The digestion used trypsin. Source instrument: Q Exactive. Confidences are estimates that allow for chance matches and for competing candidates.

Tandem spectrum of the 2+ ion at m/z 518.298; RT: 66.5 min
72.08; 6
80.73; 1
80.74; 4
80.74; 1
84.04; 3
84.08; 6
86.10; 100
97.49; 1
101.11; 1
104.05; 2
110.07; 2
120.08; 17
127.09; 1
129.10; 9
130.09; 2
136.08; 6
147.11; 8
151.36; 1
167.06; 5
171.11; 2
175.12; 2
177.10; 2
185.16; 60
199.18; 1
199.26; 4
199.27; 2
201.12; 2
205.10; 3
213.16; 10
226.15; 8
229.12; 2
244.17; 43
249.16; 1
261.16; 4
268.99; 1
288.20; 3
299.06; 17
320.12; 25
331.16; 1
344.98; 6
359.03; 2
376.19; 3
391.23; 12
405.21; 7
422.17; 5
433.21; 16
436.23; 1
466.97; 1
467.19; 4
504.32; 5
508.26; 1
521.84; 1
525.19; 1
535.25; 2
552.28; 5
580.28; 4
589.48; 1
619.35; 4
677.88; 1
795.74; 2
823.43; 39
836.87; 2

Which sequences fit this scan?
VIGFDLFPK
Est. probability: 85%
Competing matches: VIGFDIFPK (15%)
Mass alone cannot separate the I and L versions.

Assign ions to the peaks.
147.11 → y1+ +K
244.17 → y2+ +P
391.23 → y3+ +F
504.32 → y4+ +L
619.35 → y5+ +D
823.43 → y7+ +GF
213.16 → b2+ +VI
129.10 → y1-H2O+
130.09 → y1-NH3+
226.15 → y2-H2O+
185.16 → a2+
171.11 → int. IG
177.10 → int. GF-CO
201.12 → int. DL-CO
205.10 → int. GF
229.12 → int. DL
261.16 → int. LF
320.12 → int. GFD
376.19 → int. FDL
433.21 → int. IGFD
72.08 → imm(V)
84.08 → imm(K-NH3)
86.10 → imm(L/I)
101.11 → imm(K)
120.08 → imm(F)

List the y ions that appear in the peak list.
y1, y2, y3, y4, y5 and y7.

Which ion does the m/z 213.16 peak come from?
The signal at m/z 213.16 is annotated b2+: the first 2 residues (VI), charge 1+.

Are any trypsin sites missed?
No missed sites.